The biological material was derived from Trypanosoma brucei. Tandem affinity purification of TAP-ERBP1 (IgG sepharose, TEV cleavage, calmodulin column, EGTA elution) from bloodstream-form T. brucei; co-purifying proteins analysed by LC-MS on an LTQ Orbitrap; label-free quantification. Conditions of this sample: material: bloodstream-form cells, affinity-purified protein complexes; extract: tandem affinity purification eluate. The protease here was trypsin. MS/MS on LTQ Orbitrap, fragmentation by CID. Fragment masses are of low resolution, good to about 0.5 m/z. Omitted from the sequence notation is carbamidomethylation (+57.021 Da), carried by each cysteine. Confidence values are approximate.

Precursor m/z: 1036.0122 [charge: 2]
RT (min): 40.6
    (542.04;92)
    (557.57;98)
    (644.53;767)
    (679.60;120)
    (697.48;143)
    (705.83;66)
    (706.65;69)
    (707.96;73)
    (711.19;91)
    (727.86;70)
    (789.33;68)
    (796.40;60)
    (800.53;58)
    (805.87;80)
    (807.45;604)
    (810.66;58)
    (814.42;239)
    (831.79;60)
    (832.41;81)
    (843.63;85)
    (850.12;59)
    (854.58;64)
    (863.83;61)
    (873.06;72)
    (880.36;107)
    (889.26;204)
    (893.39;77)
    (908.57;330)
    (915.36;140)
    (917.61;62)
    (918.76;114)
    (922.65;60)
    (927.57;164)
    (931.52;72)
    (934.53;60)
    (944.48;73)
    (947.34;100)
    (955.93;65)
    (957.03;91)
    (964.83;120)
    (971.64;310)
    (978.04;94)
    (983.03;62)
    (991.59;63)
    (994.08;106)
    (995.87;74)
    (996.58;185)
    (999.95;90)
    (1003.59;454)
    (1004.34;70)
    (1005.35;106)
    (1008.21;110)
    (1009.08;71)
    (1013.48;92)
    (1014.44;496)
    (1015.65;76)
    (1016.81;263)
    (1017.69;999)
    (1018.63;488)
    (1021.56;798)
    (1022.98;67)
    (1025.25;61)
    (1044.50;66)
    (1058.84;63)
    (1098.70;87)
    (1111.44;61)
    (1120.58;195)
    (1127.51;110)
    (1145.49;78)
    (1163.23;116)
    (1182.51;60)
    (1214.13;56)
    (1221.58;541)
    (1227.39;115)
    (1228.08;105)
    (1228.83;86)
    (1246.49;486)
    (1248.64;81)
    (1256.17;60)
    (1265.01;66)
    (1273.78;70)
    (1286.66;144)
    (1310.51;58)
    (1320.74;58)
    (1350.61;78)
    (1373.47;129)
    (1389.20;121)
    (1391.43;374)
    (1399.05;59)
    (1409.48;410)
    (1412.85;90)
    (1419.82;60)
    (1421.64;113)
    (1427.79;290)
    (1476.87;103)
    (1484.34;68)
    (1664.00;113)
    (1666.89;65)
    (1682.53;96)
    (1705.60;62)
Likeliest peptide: SSETGTSTVTVLTYPGTQNK
Match confidence: very high
Close rivals: nothing close
Modified residues: none | Molecular formula: C87H143N23O35 | Error: -0.9 ppm | Backbone bonds with an ion: 9 of 19 | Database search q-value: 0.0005 | Protein: Transcription elongation factor S-II, putative (28H13.140, Q586X9) | Location: 40-59 | Precursor neutral mass: 2070.010 Da | Order taken from the database: S1-T4, G5-S7, P15-K20
Ion assignments:
1021.56: y9
644.53: y6
807.45: y7
1221.58: y11
1003.59: y9-H2O
908.57: y8
1427.79: b14
1120.58: y10
1421.64: y13
832.41: b9-H2O
1145.49: b12-H2O
1666.89: y16
1320.74: y12